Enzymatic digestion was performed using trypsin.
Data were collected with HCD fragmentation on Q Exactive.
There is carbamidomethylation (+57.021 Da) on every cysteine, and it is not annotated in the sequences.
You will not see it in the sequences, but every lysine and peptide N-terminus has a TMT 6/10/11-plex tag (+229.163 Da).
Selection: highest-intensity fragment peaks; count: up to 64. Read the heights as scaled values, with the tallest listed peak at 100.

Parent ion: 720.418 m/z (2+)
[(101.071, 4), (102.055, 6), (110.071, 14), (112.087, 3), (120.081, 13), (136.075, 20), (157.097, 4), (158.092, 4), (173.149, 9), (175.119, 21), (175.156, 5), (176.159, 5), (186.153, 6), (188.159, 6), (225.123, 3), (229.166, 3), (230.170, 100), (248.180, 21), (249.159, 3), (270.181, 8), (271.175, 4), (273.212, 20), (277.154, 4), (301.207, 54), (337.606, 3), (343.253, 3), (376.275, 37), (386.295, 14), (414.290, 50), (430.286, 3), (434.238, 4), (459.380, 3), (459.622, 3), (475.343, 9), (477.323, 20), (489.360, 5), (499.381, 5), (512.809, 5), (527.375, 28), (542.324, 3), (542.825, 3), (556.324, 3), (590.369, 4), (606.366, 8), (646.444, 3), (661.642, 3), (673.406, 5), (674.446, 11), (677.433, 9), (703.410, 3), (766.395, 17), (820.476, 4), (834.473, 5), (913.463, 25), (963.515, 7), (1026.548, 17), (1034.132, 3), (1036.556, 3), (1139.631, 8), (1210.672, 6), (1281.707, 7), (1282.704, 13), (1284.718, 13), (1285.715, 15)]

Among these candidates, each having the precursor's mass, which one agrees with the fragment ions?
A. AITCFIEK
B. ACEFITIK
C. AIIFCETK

Candidate C. b and y ions matched to peaks: 5 for A, 4 for B and 13 for C.

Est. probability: 0.99
Matched peaks: 230.170 is tag ion, 301.207 is b1, 414.290 is b2, 376.275 is y1, 527.375 is b3, 913.463 is y5, 477.323 is y2, 273.212 is a1, 1026.548 is y6, 766.395 is y4, 386.295 is a2, 120.081 is Imm-F, 674.446 is b4, 1139.631 is y7, 606.366 is y3, 963.515 is b6, 102.055 is Imm-E, 834.473 is b5, 499.381 is a3, 646.444 is a4